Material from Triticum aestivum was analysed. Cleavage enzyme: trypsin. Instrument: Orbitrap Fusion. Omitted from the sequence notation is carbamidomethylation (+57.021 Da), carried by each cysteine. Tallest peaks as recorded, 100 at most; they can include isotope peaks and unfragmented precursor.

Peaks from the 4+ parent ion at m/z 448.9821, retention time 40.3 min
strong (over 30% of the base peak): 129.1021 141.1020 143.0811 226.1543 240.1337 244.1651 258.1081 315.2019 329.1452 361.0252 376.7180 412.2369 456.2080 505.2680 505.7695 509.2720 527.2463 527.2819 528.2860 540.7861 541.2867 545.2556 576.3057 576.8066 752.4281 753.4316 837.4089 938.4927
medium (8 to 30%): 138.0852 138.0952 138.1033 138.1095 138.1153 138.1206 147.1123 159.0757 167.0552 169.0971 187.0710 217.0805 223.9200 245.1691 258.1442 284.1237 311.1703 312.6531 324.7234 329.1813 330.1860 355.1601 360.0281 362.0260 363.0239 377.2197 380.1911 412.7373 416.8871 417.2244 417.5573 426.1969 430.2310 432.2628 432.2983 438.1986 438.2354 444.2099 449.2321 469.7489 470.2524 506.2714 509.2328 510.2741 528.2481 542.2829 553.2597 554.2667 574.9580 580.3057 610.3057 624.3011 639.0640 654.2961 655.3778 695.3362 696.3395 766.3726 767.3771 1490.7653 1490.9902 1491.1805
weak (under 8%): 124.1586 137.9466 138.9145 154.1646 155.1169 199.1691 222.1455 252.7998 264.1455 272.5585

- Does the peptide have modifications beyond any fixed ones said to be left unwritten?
  No modification to report.

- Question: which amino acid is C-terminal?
  K = lysine.

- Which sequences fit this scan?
  EKTDAPAAADAPKPDAPK [99%]

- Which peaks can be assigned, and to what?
  y1 +K 147.1123
y2 +P 244.1651
y3 +A 315.2019
y4 +D 430.2310
y5 +P 527.2819
y5²⁺ 264.1455
y6 +K 655.3778
y7 +P 752.4281
y7²⁺ 376.7180
y8²⁺ +A 412.2369
y9 +D 938.4927
y9²⁺ 469.7489
y10²⁺ +A 505.2680
y11²⁺ +A 540.7861
y12²⁺ +A 576.3057
y13³⁺ +P 416.8871
b2 +EK 258.1442
b5 +TDA 545.2556
y1-H2O 129.1021
y2-H2O 226.1543
y5-H2O 509.2720
b2-H2O 240.1337
b4-H2O 456.2080
b5-H2O 527.2463
b6-H2O 624.3011
b6-H2O²⁺ 312.6531
b7-H2O 695.3362
b8-H2O 766.3726
b9-H2O 837.4089
AP-CO internal 141.1020
AA internal 143.0811
DA-CO internal 159.0757
AP internal 169.0971
DA internal 187.0710
TD internal 217.0805
AAD internal 258.1081
DAP internal 284.1237
APAA internal 311.1703
AAAD internal 329.1452
DAPA internal 355.1601
PAAAD internal 426.1969
PKPD internal 438.2354
y2 isotope 245.1691
y7²⁺ isotope 377.2197
y8²⁺ isotope 412.7373
y10²⁺ isotope 505.7695
y10²⁺ 2nd isotope 506.2714
y5-H2O isotope 510.2741
b5-H2O isotope 528.2481
y5 isotope 528.2860
y11²⁺ isotope 541.2867
y12²⁺ isotope 576.8066
b7-H2O isotope 696.3395
y7 isotope 753.4316
b8-H2O isotope 767.3771

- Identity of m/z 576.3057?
  The peak at m/z 576.3057 is assigned to y12²⁺, which represents the last 12 residues (AAADAPKPDAPK), charge 2+.

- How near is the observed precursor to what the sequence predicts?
  Calculation gives m/z 448.9823, hence an error of -0.6 ppm.

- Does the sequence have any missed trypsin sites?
  The enzyme failed to cut after K2, giving a count of 1.